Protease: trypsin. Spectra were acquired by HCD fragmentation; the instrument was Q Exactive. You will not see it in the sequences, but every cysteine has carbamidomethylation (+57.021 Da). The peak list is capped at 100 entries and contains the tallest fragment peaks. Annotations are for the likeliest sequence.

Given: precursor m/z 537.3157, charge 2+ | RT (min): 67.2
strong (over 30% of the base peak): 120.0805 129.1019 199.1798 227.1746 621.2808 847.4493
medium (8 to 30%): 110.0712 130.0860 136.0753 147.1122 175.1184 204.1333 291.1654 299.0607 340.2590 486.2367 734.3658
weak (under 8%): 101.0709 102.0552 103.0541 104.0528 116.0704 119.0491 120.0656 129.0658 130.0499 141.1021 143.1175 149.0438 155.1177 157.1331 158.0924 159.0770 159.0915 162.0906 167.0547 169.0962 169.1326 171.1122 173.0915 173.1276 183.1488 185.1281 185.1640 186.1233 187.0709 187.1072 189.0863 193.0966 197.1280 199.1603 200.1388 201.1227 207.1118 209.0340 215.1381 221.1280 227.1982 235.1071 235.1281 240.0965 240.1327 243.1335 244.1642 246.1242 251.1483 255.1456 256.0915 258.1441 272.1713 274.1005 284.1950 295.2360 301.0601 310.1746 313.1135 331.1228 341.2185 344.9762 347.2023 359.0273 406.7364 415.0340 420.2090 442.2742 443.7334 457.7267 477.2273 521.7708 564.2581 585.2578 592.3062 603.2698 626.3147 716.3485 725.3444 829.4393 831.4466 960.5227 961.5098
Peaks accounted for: 102.06 immonium E, 129.10 y1-18, 130.09 y1-17, 143.12 internal LG-28, 147.11 y1, 159.08 internal GE-28, 171.11 internal LG, 186.12 y2-18, 187.07 internal GE, 187.11 y2-17, 199.18 a2, 204.13 y2, 227.17 b2, 240.13 internal LGS-18, 256.09 internal SGE-18, 258.14 internal LGS, 274.10 internal SGE, 284.20 internal LLG, 291.17 y3, 331.12 internal GSGE, 340.26 b3, 420.21 y4, 477.23 y5, 564.26 y6, 603.27 y7-18, 621.28 y7, 716.35 y8-18, 734.37 y8, 829.44 y9-18, 847.45 y9
Top hit: ILLLGSGESGK (confidence 0.99)
Chemical formula: C47H84N12O16; Calculated monoisotopic mass: 1072.6128 Da; Precursor mass error: +3.7 ppm; Explained intensity: 59%; Backbone bonds with an ion: 9 of 10; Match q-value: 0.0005; From protein: Guanine nucleotide-binding protein subunit alpha (DASC09_032840, A0AAV5QMT7); Precursor neutral mass: 1072.617 Da; Order not fixed by the main ion series: none